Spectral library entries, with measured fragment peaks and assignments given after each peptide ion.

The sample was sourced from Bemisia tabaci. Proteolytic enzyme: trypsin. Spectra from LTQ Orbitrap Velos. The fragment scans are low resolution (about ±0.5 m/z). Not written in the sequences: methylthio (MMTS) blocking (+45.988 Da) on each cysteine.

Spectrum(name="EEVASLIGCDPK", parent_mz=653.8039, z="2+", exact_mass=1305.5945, data=[(565.2, 100, "y5"), (644.5, 63, "parent-H2O(2+)"), (678.3, 52, "y6"), (882.3, 52), (724.4, 46, "b7-H2O"), (878.4, 39, "y8"), (593.3, 37), (635.5, 35), (611.3, 31, "b6-H2O"), (791.3, 29, "y7"), (766.2, 25), (645.3, 25), (949.4, 23, "y9"), (733.6, 21), (1063.2, 20, "b10"), (636.3, 17), (638.9, 16), (742.3, 16, "b7"), (529.3, 15), (411.4, 15), (480.3, 14), (930.3, 13, "b9-H2O"), (1048.3, 13, "y10"), (626.4, 13), (642.2, 13), (781.2, 12), (508.0, 12, "y4"), (921.4, 12), (629.3, 11, "b6"), (879.6, 11, "y8 M+1"), (498.3, 10, "b5-H2O"), (757.4, 10), (524.5, 10), (637.4, 10), (592.5, 9), (340.5, 9), (803.1, 9), (479.1, 9), (585.4, 9), (566.2, 9, "y5 M+1")])
Assignment confidence: 0.99

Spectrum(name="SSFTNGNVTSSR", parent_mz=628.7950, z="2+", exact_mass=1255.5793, data=[(620.0, 100, "parent-H2O(2+)"), (541.9, 63, "y10(2+)"), (450.4, 49, "y4"), (611.4, 38), (720.4, 31, "y7"), (834.3, 31, "y8"), (619.1, 29), (606.4, 29), (935.4, 24, "y9"), (610.6, 21), (533.0, 18), (807.4, 17, "b8"), (506.2, 16), (597.4, 16), (549.3, 15, "y5"), (349.5, 15), (790.3, 14, "b8-NH3"), (602.5, 9), (835.3, 9, "y8 M+1"), (936.3, 9, "y9 M+1"), (304.3, 8), (507.0, 8), (721.5, 8, "y7 M+1"), (808.4, 8, "b8 M+1"), (663.3, 8, "y6"), (620.7, 8), (451.4, 7, "y4 M+1"), (423.4, 7), (891.3, 6, "b9-NH3"), (519.2, 6, "b5-H2O"), (773.3, 6), (918.4, 6, "y9-NH3"), (537.2, 6, "b5"), (405.5, 6), (612.3, 5), (772.3, 5), (457.6, 5), (908.3, 5, "b9"), (1082.4, 5), (789.3, 5, "b8-H2O")])
Assignment confidence: 0.99

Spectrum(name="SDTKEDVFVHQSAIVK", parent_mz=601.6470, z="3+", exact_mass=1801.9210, data=[(534.5, 100, "y14(3+)"), (564.5, 31, "y10(2+)"), (686.4, 22, "y12(2+)"), (782.4, 14, "y7"), (829.2, 14, "b15(2+)"), (392.2, 12, "y7(2+)"), (676.2, 12, "b6"), (645.4, 11, "y6"), (780.0, 10), (579.9, 8, "b10(2+)"), (528.6, 8, "y14-H2O(3+) or y14-NH3(3+)"), (677.3, 8), (750.5, 8, "y13(2+)"), (622.0, 8, "y11(2+)"), (517.3, 7, "y5"), (801.1, 6, "y14(2+)"), (678.2, 6), (783.5, 6, "y7 M+1"), (723.0, 5, "b13(2+)"), (922.4, 5, "b8"), (775.3, 5, "b7"), (1021.3, 5), (687.5, 5), (779.2, 5), (515.0, 4, "y9(2+)"), (820.1, 4), (565.3, 4), (646.4, 4, "y6 M+1"), (500.9, 4), (589.8, 3), (1022.3, 3), (441.7, 3), (678.9, 3), (542.8, 3), (714.1, 3), (765.5, 2), (561.2, 2, "b5"), (923.4, 2, "b8 M+1"), (628.5, 2), (647.4, 2)])
Assignment confidence: 0.99

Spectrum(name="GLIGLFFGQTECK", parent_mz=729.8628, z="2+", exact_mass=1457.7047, data=[(1005.3, 100, "y8"), (711.3, 73, "y6"), (858.3, 73, "y7"), (644.9, 44, "y11(2+)"), (1175.4, 39, "y10"), (601.4, 34, "b6"), (720.7, 33, "parent-H2O(2+)"), (748.5, 26, "b7"), (454.4, 20, "b5"), (526.2, 18, "y4"), (933.4, 17, "b9"), (712.3, 17, "y6 M+1"), (426.5, 15), (573.3, 14, "a6"), (635.5, 13), (654.2, 11, "y5"), (859.2, 10, "y7 M+1"), (1006.4, 10, "y8 M+1"), (1118.4, 10, "y9"), (1163.4, 9, "b11"), (488.3, 9), (910.6, 8), (1034.5, 8, "b10"), (341.4, 8, "b4"), (805.5, 8, "b8"), (1312.4, 7, "b12"), (296.4, 6), (313.6, 6), (556.3, 6), (721.4, 6), (1016.4, 5, "b10-H2O"), (1145.4, 5, "b11-H2O"), (915.4, 5, "b9-H2O"), (616.3, 5), (987.4, 5, "y8-H2O"), (891.3, 5), (707.8, 5), (1176.4, 4, "y10 M+1"), (239.2, 4), (715.6, 4)])
Assignment confidence: 0.99

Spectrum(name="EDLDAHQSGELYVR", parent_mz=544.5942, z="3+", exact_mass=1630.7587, data=[(532.7, 100, "b10-H2O(2+)"), (437.4, 69, "y3"), (637.9, 56, "y11(2+)"), (580.4, 46, "y10(2+)"), (550.3, 36, "y4"), (1064.2, 27), (589.4, 26, "b11-H2O(2+)"), (526.3, 26, "b5-H2O"), (531.9, 25), (527.1, 23), (535.0, 19), (694.4, 19, "y12(2+)"), (537.7, 18), (508.5, 18), (509.9, 17), (535.8, 15), (523.5, 15), (459.4, 14), (518.4, 12), (736.4, 12, "y6"), (679.4, 12, "y5"), (878.3, 12), (487.4, 12), (714.4, 11), (455.3, 11), (566.3, 11), (439.8, 10, "b8-H2O(2+)"), (528.4, 10), (463.4, 10, "y12(3+)"), (670.9, 9, "b12-H2O(2+)"), (827.4, 9), (274.3, 9, "y2"), (276.0, 9), (340.5, 9), (940.3, 9), (705.6, 9), (715.6, 8), (479.6, 8), (503.9, 7), (935.3, 7, "b9-H2O")])
Assignment confidence: 0.99